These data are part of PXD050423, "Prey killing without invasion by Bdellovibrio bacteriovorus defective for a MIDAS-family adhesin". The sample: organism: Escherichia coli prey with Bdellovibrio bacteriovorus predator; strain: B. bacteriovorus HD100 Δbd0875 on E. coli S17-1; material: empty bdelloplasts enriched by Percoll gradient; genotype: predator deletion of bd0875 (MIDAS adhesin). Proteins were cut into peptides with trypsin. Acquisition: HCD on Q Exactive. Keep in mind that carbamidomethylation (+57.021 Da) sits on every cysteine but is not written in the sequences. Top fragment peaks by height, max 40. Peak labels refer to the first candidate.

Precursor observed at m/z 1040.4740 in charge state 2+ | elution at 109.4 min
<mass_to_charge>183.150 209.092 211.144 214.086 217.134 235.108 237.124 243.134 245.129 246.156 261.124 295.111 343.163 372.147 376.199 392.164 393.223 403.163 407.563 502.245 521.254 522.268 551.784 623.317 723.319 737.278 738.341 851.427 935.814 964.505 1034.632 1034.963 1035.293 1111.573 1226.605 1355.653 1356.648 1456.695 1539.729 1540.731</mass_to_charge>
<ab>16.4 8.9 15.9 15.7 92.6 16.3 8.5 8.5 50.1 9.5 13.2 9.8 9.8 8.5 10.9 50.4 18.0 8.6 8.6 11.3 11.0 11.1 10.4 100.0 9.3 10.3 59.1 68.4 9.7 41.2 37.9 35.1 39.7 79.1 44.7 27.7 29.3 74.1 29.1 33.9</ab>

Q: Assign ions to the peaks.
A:
  246.16 y2 +AR
  393.22 y3 +F
  522.27 y4 +E
  623.32 y5 +T
  738.34 y6 +D
  851.43 y7 +L
  964.51 y8 +L
  1111.57 y9 +F
  1226.61 y10 +D
  1355.65 y11 +E
  1456.70 y12 +T
  376.20 y3-NH3
  1539.73 y13-CH4SO
  217.13 int(PF-CO)
  245.13 int(PF)
  295.11 int(FM[Oxidation])
  392.16 int(PFM[Oxidation])
  737.28 int(PFM[Oxidation]TED)
  1356.65 y11 iso1
  1540.73 y13-CH4SO iso1

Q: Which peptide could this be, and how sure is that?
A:
- MTPFM[Oxidation]TEDFLLDTEFAR (0.85)
- M[Oxidation]TPFMTEDFLLDTEFAR (0.10)

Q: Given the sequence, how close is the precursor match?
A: m/z calculated: 1040.4737. Resulting error: +0.3 ppm.